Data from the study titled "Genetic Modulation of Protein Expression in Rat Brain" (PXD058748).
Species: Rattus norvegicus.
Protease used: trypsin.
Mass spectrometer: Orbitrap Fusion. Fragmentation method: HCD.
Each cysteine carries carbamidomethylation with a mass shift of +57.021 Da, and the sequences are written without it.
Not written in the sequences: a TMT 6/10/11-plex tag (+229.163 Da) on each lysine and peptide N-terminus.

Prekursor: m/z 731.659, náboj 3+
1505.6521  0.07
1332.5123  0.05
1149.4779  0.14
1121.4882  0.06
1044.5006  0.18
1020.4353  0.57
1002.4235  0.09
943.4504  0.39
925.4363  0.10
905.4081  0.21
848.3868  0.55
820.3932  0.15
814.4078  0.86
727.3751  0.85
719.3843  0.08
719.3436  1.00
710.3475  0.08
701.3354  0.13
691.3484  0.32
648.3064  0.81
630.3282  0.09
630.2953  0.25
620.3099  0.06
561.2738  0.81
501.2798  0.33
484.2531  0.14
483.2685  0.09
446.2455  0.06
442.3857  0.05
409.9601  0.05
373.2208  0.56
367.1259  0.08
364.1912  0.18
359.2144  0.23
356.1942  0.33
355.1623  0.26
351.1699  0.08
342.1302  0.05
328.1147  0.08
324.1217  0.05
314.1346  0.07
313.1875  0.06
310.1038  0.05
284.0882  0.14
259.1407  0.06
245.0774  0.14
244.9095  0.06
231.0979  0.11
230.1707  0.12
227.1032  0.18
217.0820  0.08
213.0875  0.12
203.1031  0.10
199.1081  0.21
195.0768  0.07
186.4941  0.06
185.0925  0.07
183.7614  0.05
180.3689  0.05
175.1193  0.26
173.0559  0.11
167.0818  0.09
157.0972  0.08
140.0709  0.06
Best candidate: ESDSAEGDETESPEQPTR [99%]
Modifications: only the fixed ones
Formula: C84[13C]4H138N23[15N]O41
Monoisotopic mass: 2191.9556 Da
Matched intensity: 91%
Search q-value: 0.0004
Source protein: DENN domain containing 1A (Dennd1a, A0ABK0LPF5)
Species: Rattus norvegicus
Observed mass: 2191.955 Da
Order not shown by the fragments: P16-T17
Identified fragments: 175.1193 = y1, 373.2208 = y3, 501.2798 = y4, 630.3282 = y5, 727.3751 = y6, 364.1912 = y6²⁺, 814.4078 = y7, 943.4504 = y8, 1044.5006 = y9, 359.2144 = b1, 446.2455 = b2, 561.2738 = b3, 648.3064 = b4, 719.3436 = b5, 848.3868 = b6, 905.4081 = b7, 1020.4353 = b8, 1149.4779 = b9, 259.1407 = y2-NH3, 356.1942 = y3-NH3, 483.2685 = y4-H2O, 484.2531 = y4-NH3, 710.3475 = y6-NH3, 925.4363 = y8-H2O, 630.2953 = b4-H2O, 701.3354 = b5-H2O, 1002.4235 = b8-H2O, 620.3099 = a4, 691.3484 = a5, 820.3932 = a6, 1121.4882 = a9, 157.0972 = int(SP-CO), 167.0818 = int(SP-H2O), 173.0559 = int(GD), 185.0925 = int(SP), 199.1081 = int(PT), 203.1031 = int(ET-CO), 213.0875 = int(ET-H2O), 217.0820 = int(ES), 227.1032 = int(PE), 231.0979 = int(ET), 245.0774 = int(DE), 314.1346 = int(ESP), 355.1623 = int(PEQ), 230.1707 = cleaved tag